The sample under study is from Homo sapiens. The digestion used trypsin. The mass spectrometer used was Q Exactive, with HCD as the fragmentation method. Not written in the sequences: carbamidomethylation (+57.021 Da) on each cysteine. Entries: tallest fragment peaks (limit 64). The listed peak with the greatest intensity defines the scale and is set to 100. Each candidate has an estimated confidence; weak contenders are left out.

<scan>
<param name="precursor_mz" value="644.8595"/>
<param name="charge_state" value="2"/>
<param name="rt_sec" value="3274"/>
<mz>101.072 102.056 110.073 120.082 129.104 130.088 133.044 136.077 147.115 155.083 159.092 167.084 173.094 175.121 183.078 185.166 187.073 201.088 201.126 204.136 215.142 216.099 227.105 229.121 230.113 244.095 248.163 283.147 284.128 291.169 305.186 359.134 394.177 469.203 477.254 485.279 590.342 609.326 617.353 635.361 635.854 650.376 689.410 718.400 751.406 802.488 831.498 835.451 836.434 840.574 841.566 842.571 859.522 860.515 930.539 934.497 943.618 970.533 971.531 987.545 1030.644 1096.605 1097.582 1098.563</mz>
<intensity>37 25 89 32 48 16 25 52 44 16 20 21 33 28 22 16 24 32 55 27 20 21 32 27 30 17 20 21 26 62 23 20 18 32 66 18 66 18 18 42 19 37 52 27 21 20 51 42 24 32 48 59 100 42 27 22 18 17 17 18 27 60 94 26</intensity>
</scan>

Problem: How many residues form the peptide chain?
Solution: 12 amino acid residues.

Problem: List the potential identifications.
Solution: EATQGLVLWSGK, probability 99%

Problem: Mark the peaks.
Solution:
imm(Q) 101.072
a1 102.056
y1-H2O 129.104
y1-NH3 130.088
y1 147.115
imm(W) 159.092
a2 173.094
b2-H2O 183.078
b2 201.088
y2 204.136
b3-H2O 284.128
y3 291.169
b5-H2O 469.203
y4 477.254
y9-H2O²⁺ 485.279
y5 590.342
parent-H2O²⁺ 635.854
y6 689.410
y7 802.488
y8 859.522
y9-NH3 970.533
y9-NH3 iso1 971.531
y9 987.545

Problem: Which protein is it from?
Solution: Agrin (AGRN, O00468), residues 1923 to 1934.

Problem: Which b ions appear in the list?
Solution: b2.

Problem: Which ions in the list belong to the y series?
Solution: y1, y2, y3, y4, y5, y6, y7, y8 and y9.